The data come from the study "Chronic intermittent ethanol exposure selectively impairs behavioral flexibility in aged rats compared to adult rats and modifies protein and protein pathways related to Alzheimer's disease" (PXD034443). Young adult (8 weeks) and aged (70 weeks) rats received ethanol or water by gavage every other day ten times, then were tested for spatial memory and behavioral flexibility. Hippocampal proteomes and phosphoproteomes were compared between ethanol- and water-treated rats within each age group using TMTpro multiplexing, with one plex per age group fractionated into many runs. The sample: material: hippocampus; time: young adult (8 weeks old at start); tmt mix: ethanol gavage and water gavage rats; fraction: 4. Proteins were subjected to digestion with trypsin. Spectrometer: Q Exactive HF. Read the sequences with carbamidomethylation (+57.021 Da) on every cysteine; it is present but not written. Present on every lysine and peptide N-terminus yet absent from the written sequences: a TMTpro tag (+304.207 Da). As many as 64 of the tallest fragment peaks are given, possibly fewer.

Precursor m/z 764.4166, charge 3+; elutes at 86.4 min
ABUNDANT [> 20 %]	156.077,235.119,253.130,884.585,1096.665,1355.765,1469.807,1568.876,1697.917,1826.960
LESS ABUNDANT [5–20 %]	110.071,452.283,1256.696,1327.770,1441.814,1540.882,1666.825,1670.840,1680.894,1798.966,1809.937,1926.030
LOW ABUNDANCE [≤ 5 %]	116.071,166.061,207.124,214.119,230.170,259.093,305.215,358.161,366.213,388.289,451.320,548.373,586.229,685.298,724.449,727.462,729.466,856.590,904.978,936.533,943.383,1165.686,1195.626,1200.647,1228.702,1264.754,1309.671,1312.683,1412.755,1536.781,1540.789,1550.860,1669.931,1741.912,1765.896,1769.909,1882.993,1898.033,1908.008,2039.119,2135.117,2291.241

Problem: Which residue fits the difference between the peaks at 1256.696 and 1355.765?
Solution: The two peaks differ by 99.069; this matches valine (V), residue mass 99.068.

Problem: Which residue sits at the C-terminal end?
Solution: The residue is histidine (H).

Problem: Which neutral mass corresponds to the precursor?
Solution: A neutral mass of 2290.228 Da follows from (m/z − 1.00728) × 3.

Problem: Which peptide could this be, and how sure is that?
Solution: FKPDCVNVEEVLPH, probability 99%

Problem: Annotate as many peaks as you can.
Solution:
110.071,immonium H
156.077,y1
214.119,internal-VN
235.119,y2-H2O
253.130,y2
259.093,internal-EE
305.215,cleaved tag
358.161,internal-VEE
366.213,y3
452.283,b1
586.229,internal-PDCVN
685.298,internal-PDCVNV
856.590,a2
884.585,b2
904.978,b10-H2O++
1096.665,b4
1228.702,a5
1256.696,b5
1327.770,a6
1355.765,b6
1441.814,a7
1469.807,b7
1540.882,a8
1550.860,b8-H2O
1568.876,b8
1669.931,a9
1680.894,b9-NH3
1697.917,b9
1798.966,a10
1809.937,b10-NH3
1826.960,b10
1898.033,a11
1908.008,b11-H2O
1926.030,b11
2039.119,b12
2291.241,prec

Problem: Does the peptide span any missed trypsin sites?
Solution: The peptide contains none.

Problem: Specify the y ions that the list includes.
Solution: y1, y2 and y3.